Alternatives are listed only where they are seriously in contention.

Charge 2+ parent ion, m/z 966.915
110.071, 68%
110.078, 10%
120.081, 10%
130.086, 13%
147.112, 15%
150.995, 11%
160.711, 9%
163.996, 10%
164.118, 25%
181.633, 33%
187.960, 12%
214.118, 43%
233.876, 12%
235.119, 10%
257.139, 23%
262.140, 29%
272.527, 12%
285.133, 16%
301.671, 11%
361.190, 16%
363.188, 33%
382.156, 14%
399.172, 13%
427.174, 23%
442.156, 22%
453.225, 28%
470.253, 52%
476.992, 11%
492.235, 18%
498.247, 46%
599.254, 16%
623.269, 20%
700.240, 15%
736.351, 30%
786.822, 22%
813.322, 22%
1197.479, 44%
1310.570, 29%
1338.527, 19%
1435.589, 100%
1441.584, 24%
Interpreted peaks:
m/z 147.112: y1 +K
m/z 262.140: y2 +D
m/z 363.188: y3 +T
m/z 492.235: y4 +E
m/z 623.269: y5 +M
m/z 736.351: y6 +L
m/z 1338.527: y11
m/z 1435.589: y12 +P
m/z 786.822: y13++ +H
m/z 214.118: b2 +VN
m/z 361.190: b3 +F
m/z 498.247: b4 +H
m/z 1197.479: b10
m/z 599.254: b10++
m/z 1310.570: b11 +L
m/z 1441.584: b12 +M
m/z 130.086: y1-NH3
m/z 470.253: a4
m/z 235.119: int(HP)
m/z 257.139: int(FH-CO)
m/z 285.133: int(FH)
m/z 442.156: int(PNDD)
m/z 700.240: int(PNDDEE)
m/z 110.071: imm(H)
m/z 120.081: imm(F)
Suggested sequence: VNFHPNDDEELMETDK
Probability correct: 0.99
Other candidates: -
Molecular formula: C81H121N21O32S | Calculated monoisotopic mass: 1931.8207 Da | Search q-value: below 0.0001 | Measured neutral mass: 1931.815 Da

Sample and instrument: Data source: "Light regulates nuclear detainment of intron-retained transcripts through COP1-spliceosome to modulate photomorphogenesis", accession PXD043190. The biological source of the sample is Arabidopsis thaliana. Conditions of this sample: genotype: DCS2 overexpression (YFP tag); treatment: immunoprecipitation bait DCS2 (YFP tag). Cleaved with trypsin. Instrument: Orbitrap Fusion (fragmentation by HCD).